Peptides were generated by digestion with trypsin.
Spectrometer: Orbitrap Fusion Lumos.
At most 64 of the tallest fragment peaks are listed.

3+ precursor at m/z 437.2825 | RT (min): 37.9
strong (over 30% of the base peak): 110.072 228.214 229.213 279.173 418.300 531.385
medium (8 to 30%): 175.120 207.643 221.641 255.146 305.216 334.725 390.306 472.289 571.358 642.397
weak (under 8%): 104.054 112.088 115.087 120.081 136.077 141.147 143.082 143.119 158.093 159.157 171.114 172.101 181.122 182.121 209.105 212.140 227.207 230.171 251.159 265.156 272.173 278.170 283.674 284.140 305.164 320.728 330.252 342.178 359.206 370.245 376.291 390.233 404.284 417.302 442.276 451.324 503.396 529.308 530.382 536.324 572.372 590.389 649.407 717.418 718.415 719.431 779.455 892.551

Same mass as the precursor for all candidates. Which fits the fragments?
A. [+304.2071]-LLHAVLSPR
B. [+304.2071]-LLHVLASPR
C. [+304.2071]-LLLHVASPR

A, that is, [+304.2071]-LLHAVLSPR.

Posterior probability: 99%
Ion assignments: 175.120 is y(1); 272.173 is y(2); 359.206 is y(3); 472.289 is y(4); 571.358 is y(5); 642.397 is y(6); 779.455 is y(7); 390.233 is y(7)²⁺; 418.300 is b(1); 531.385 is b(2); 334.725 is b(3)²⁺; 370.245 is b(4)²⁺; 158.093 is y(1)-NH3; 255.146 is y(2)-NH3; 342.178 is y(3)-NH3; 390.306 is a(1); 143.119 is internal AV-CO; 171.114 is internal AV; 209.105 is internal HA; 110.072 is imm. H; 112.088 is imm. R-NH3; 305.216 is intact tag